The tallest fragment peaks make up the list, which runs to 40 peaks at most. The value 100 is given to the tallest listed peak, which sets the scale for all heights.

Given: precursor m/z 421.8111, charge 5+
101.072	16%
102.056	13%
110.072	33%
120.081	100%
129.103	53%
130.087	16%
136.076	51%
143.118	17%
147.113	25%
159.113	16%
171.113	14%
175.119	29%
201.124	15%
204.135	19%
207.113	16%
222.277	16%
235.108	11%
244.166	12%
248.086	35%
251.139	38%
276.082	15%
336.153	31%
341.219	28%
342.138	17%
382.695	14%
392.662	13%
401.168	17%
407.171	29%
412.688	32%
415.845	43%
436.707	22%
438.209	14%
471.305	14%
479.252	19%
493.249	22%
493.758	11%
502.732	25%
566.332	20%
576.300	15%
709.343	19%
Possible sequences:
1. FSVTHHYLVQESTDKEGK (90%)
PTMs: none; Elemental formula: C93H141N25O31; Error: -1.6 ppm; Share of listed intensity explained: 54%; From protein: Rab3 GTPase-activating protein catalytic subunit (RAB3GAP1, Q15042); Position in protein: 72-89; Protein's organism: Homo sapiens; Precursor neutral mass: 2104.019 Da; Residues the ladder does not order: F1-S2, V3-H6, V9-E11, S12-T13, D14-E16
Identified fragments:
immonium Q: 101.07
immonium E: 102.06
immonium H: 110.07
immonium F: 120.08
y1-H2O: 129.10
y1-NH3: 130.09
immonium Y: 136.08
y1: 147.11
internal-VT: 201.12
y2: 204.14
a2: 207.11
b2: 235.11
internal-LVQ: 341.22
y7^2: 382.70
b7^2: 436.71
y8-H2O^2: 438.21
b8^2: 493.25
y9-NH3^2: 502.73
y5: 576.30
b6: 709.34

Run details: Sample organism: Homo sapiens. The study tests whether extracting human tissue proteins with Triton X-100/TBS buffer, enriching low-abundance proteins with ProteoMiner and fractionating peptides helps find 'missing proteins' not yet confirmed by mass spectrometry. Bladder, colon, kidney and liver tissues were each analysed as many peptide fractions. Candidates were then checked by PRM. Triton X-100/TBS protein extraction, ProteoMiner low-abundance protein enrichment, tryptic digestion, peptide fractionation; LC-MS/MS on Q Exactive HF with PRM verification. Experimental condition: material: bladder tissue; method: LC-MS/MS, Q Exactive HF. Protein cleavage by trypsin. Fragmentation by HCD.